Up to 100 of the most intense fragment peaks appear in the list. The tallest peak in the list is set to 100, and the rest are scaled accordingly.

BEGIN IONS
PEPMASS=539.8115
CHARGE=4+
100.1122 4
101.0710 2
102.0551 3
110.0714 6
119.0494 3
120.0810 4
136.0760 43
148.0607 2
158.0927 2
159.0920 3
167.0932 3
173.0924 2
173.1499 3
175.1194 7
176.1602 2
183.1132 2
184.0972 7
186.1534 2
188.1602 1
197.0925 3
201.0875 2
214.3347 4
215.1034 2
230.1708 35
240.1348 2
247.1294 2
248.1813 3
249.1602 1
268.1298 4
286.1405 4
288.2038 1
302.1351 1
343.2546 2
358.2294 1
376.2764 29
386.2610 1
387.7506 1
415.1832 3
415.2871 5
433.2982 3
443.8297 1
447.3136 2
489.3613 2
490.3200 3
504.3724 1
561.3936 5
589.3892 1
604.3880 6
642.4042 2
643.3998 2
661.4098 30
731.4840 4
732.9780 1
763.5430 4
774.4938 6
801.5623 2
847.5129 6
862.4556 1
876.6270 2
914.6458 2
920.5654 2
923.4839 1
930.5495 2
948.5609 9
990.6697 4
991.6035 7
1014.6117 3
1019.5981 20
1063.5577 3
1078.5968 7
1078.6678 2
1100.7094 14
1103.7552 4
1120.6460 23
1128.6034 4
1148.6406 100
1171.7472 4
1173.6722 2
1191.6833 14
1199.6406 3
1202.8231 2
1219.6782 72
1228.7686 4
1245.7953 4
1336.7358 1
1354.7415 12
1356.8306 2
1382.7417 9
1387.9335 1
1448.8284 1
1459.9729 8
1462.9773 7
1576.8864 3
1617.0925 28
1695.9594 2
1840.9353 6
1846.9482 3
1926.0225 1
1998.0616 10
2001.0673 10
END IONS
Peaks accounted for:
- imm(E), 102.0551
- imm(Y), 136.0760
- internal-TA, 173.0924
- internal-AE, 201.0875
- intact tag, 230.1708
- internal-GK(succ), 286.1405
- internal-ETA, 302.1351
- y1, 376.2764
- y4^2+, 387.7506
- y2, 604.3880
- y3-H2O, 643.3998
- y3, 661.4098
- y4, 774.4938
- b3, 847.5129
- a4, 920.5654
- b4-H2O, 930.5495
- b4, 948.5609
- a5, 991.6035
- b5, 1019.5981
- a6, 1120.6460
- b6, 1148.6406
- a7, 1191.6833
- b7, 1219.6782
- a8, 1354.7415
- b8, 1382.7417
Assignment: (tmt)-MK(tmt)ETAEAYLGK(succ)K(tmt) (0.90)
Modifications: a TMT 6/10/11-plex tag on the N-terminus, a TMT 6/10/11-plex tag on K2, succinylation on K11 and a TMT 6/10/11-plex tag on K12
Matched intensity: 62%
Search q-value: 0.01
Stretches of unproven order: M1-E3

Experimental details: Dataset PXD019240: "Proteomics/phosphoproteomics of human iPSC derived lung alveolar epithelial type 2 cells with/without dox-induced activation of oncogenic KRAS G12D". This one is from Homo sapiens. Recorded for this sample: strain: iPSC line with NKX2-1 GFP and SFTPC tdTomato reporters; material: iPSC-derived alveolar epithelial type 2 cells; genotype: doxycycline-inducible KRAS G12D in AAVS1; extract: whole proteome; tmt mix: doxycycline vs vehicle. The sample was digested using trypsin. The instrument was Q Exactive HF-X. Fragments with a clear isotope pattern were recalculated as singly charged ions.